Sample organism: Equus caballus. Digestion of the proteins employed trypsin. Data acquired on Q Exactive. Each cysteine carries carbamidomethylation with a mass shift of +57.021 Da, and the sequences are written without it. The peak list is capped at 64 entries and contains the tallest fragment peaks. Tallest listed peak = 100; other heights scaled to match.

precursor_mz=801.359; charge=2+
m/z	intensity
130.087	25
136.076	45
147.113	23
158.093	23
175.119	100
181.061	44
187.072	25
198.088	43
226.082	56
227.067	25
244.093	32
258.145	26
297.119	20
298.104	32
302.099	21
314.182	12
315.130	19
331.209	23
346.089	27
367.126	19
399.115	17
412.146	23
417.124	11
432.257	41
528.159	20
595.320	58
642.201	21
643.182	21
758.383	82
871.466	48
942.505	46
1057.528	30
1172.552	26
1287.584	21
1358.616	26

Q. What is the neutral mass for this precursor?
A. The expression (m/z − 1.00728) × 2 evaluates to 1600.703 Da.

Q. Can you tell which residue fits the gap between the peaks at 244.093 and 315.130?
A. Taking the difference yields 71.037, in agreement with alanine (A), residue mass 71.037.

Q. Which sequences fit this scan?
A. QDADDDALYYTGVR
Assignment confidence: near certain, 99%

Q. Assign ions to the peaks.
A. imm Y (136.076); y1-NH3+ (158.093); y1+ (175.119); internal-DA (187.072); b2-H2O+ (226.082); b2-NH3+ (227.067); b2+ (244.093); internal-TGV (258.145); b3-H2O+ (297.119); b3-NH3+ (298.104); internal-DAD (302.099); y3-NH3+ (314.182); b3+ (315.130); y3+ (331.209); internal-DDD (346.089); b4-H2O+ (412.146); internal-DADD (417.124); y4+ (432.257); b5-NH3+ (528.159); y5+ (595.320); b6-H2O+ (642.201); b6-NH3+ (643.182); y6+ (758.383); y7+ (871.466); y8+ (942.505); y9+ (1057.528); y10+ (1172.552); y11+ (1287.584); y12+ (1358.616)

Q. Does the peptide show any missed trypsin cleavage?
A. None were missed.

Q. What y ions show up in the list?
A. y1, y3, y4, y5, y6, y7, y8, y9, y10, y11 and y12.

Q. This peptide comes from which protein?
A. Matrix remodeling associated 5 (MXRA5, F6PJV0), residues 432 to 445.